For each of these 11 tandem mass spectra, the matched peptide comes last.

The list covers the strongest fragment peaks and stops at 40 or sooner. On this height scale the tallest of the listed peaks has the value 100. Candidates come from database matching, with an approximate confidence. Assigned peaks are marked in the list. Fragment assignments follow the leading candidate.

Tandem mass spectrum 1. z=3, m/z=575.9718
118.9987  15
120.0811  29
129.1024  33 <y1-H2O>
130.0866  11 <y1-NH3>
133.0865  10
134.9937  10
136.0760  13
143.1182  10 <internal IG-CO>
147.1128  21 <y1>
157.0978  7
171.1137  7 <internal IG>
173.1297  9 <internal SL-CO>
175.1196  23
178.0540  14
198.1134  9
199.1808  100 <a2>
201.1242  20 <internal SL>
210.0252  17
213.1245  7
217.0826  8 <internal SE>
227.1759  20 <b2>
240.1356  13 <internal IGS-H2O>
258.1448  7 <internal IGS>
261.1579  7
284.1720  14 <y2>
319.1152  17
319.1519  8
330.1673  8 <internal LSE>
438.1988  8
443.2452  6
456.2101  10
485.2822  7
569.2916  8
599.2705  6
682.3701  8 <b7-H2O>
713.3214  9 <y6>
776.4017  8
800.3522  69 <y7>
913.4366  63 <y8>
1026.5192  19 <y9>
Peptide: LIGSLSEILSNDEAHK [firm, 99%]
Calculated monoisotopic mass: 1724.8945 Da

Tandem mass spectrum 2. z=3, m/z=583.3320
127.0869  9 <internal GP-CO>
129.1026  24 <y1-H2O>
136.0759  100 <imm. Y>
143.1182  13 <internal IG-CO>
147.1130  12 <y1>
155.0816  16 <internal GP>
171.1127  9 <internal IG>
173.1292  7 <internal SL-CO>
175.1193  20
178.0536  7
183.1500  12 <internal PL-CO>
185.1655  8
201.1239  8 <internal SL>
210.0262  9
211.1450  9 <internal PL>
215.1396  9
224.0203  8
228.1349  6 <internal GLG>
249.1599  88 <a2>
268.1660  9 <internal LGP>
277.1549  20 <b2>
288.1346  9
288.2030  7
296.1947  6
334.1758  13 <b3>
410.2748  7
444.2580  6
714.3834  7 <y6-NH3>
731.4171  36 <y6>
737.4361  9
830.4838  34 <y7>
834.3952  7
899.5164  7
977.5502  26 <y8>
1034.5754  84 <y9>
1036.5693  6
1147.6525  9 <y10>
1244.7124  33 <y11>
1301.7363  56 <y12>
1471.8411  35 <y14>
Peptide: YIGLGPLGFVNNSLRK [firm, 99%]
Calculated monoisotopic mass: 1746.9781 Da

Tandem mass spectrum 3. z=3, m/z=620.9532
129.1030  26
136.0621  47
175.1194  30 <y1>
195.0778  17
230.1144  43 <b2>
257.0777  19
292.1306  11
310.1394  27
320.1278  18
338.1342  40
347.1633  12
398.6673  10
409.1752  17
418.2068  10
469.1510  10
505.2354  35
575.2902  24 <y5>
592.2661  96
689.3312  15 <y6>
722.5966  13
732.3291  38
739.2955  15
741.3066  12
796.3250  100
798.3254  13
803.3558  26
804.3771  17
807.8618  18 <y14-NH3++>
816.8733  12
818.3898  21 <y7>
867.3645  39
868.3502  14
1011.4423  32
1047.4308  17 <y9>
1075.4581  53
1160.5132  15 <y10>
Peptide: TQNDNKLDNENGSQQR [good, 90%]
Calculated monoisotopic mass: 1859.8358 Da

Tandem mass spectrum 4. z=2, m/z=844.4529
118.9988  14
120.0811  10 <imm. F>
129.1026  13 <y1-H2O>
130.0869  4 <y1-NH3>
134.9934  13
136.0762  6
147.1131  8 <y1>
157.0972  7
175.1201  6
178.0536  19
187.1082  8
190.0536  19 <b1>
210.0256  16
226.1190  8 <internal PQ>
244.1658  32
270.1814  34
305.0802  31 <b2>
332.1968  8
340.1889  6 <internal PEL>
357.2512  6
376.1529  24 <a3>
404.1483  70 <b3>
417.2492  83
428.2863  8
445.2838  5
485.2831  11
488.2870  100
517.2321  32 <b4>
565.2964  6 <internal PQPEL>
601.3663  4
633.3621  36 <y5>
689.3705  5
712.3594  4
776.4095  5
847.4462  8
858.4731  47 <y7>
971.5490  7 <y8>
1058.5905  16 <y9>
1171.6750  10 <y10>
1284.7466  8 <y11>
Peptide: (+42.01)-M(+15.99)DVLLSLPQPELFK [firm, 99%]
Calculated monoisotopic mass: 1686.8902 Da

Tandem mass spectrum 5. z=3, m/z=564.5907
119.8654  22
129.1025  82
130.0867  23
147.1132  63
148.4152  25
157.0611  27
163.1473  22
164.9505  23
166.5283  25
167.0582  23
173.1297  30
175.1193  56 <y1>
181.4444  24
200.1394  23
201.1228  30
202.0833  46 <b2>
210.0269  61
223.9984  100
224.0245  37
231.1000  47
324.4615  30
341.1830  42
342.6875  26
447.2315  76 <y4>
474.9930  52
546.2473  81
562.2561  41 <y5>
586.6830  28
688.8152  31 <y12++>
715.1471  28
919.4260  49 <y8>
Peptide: SNNSQEINDKDNSAR [good, 90%]
Calculated monoisotopic mass: 1690.7507 Da

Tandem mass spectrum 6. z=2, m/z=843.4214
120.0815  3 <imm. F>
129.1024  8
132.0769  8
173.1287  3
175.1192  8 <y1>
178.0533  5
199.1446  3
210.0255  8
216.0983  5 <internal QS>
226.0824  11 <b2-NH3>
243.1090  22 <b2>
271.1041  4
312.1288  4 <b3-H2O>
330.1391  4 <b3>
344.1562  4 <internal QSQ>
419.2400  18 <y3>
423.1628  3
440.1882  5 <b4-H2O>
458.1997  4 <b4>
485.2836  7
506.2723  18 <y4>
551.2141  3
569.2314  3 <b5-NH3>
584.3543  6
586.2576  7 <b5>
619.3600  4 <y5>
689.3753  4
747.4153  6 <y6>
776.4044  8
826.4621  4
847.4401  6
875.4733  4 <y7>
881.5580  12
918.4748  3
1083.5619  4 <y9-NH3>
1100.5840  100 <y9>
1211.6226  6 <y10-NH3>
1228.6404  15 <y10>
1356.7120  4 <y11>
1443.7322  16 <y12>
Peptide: NQSQQPQQQLSPFR [firm, 99%]
Calculated monoisotopic mass: 1684.8281 Da

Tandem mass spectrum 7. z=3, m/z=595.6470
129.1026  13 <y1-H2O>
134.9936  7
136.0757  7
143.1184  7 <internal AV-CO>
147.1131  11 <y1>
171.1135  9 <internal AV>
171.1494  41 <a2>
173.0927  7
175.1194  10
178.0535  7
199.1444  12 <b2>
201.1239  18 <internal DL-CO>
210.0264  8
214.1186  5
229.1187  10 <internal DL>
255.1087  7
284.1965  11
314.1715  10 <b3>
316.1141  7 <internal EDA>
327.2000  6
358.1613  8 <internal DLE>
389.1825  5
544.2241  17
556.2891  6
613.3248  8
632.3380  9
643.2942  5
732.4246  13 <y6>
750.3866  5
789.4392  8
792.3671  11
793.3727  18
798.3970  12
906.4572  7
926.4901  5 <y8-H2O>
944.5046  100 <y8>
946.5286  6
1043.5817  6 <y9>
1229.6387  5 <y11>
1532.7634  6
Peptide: VVDLEDAVPDSKQLEK [good, 90%]
Calculated monoisotopic mass: 1783.9204 Da

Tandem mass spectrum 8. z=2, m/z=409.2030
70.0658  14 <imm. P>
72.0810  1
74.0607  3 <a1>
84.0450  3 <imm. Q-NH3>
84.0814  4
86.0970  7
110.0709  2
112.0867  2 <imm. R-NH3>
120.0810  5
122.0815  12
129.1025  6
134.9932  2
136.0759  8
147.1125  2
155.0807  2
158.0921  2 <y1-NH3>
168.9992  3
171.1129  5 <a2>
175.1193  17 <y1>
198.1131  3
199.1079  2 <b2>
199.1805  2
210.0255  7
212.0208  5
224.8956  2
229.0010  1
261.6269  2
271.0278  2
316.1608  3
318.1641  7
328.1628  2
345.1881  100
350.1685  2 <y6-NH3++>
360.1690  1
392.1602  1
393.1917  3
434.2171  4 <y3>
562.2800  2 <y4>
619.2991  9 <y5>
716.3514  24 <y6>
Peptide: TPGQMQR [firm, 98%]
Calculated monoisotopic mass: 816.3912 Da

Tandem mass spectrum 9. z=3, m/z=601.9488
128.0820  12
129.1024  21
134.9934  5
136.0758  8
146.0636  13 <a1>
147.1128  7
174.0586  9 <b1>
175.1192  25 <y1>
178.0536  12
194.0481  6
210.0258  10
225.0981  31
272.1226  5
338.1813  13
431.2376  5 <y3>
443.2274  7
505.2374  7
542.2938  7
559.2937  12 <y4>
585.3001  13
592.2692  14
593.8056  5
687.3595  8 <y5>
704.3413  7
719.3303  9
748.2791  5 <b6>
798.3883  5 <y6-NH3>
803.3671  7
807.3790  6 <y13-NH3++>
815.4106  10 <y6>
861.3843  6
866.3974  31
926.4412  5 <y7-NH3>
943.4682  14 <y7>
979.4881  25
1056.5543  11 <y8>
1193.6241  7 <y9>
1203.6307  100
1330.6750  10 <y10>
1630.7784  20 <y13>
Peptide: (+42.01)-MNADHHLQQQQQQR [firm, 99%]
Calculated monoisotopic mass: 1802.8231 Da

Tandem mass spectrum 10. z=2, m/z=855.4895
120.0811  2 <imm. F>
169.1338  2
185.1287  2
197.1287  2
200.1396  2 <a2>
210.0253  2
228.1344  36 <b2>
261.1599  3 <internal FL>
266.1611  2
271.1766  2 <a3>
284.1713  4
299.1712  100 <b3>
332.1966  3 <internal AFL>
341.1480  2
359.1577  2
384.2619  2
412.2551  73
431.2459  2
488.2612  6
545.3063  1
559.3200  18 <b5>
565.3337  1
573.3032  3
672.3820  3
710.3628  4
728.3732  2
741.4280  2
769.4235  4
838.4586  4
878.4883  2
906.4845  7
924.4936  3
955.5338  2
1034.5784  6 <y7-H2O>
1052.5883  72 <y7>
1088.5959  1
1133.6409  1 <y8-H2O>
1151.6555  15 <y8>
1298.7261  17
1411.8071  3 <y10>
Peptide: VQAFLVWERHRLR [good, 85%] / VQALFVWERHRLR [speculative, 5%]
Calculated monoisotopic mass: 1708.9638 Da

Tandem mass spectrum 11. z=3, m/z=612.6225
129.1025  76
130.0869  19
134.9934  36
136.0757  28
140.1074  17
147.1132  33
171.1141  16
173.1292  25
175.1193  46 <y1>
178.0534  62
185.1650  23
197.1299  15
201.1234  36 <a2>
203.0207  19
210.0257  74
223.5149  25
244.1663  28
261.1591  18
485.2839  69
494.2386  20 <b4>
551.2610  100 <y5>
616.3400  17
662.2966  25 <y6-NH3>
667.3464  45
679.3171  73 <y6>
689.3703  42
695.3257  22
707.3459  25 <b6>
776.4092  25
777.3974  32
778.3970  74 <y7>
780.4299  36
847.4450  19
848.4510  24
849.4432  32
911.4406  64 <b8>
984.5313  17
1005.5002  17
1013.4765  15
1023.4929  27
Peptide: DLQHVNFGM(+15.99)VQGMSTR [good, 90%]
Calculated monoisotopic mass: 1834.8454 Da

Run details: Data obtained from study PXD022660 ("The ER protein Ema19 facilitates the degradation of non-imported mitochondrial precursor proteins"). Organisms in this study: Chlamydomonas reinhardtii and Saccharomyces cerevisiae. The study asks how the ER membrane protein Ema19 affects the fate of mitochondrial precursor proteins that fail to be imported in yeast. Digested with trypsin. Measured on Q Exactive HF. Multiply charged fragments may be listed at their singly charged m/z, since the data were charge-deconvoluted.